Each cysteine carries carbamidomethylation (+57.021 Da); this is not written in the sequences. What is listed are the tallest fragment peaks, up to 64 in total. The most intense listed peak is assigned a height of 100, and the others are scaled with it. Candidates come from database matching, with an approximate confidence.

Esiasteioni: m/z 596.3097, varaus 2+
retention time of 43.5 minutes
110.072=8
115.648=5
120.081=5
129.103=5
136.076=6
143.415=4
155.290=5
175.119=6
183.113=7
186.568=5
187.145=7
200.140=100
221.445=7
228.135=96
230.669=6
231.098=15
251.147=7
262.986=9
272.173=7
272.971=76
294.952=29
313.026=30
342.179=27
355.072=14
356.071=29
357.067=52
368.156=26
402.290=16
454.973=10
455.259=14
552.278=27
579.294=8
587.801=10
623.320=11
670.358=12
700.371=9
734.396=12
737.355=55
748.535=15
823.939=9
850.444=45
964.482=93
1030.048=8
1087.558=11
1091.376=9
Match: NLNLNAALHPD (99%)
Precursor mass error: +0.4 ppm
Share of listed intensity explained: 55%
Bond coverage: 7 of 10
Source protein: Ubiquitin carboxyl-terminal hydrolase 16 (USP16, Q9Y5T5)
Species: Homo sapiens
Measured neutral mass: 1190.605 Da
Order not fixed by the main ion series: N1-L2, A7-L8, P10-D11
Identified fragments: 200.14 [a2]; 228.14 [b2]; 964.48 [y9]; 737.36 [y7]; 850.44 [y8]; 342.18 [b3]; 552.28 [y5]; 368.16 [y3]; 231.10 [y2]; 455.26 [b4]; 623.32 [y6]; 587.80 [prec-NH3++]; 110.07 [H immonium]

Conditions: The sample originates from Homo sapiens. Fragmented using HCD.